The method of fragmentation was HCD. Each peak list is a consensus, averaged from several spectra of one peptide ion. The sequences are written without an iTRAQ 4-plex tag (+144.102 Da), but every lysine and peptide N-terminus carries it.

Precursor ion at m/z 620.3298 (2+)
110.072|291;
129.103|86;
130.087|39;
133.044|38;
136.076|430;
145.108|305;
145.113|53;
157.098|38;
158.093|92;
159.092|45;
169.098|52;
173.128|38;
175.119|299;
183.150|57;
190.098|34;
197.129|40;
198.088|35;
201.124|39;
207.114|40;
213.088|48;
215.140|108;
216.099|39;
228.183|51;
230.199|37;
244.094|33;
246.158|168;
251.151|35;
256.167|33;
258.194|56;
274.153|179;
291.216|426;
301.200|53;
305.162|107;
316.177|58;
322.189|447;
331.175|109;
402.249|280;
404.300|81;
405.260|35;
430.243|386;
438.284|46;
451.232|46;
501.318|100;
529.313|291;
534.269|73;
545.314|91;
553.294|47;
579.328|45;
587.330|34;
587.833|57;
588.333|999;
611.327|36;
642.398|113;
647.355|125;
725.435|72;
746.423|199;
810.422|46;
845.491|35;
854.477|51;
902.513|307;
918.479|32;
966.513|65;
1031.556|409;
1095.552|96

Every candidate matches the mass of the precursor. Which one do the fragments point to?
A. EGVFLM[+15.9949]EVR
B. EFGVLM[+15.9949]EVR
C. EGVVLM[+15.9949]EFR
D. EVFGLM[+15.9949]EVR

The answer is C.

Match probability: 0.99
Annotation:
145.11: intact tag
158.09: y1-NH3
175.12: y1
246.16: a1
256.17: int GVV
274.15: b1
305.16: y2-NH3
322.19: y2
331.18: b2
402.25: a3
430.24: b3
451.23: y3
501.32: a4
529.31: b4
534.27: y4-CH4SO
588.33: prec-CH4SO^2
611.33: prec-H2O^2
642.40: b5
647.36: y5-CH4SO
725.44: b6-CH4SO
746.42: y6-CH4SO
810.42: y6
845.49: y7-CH4SO
854.48: b7-CH4SO
902.51: y8-CH4SO
918.48: b7
966.51: y8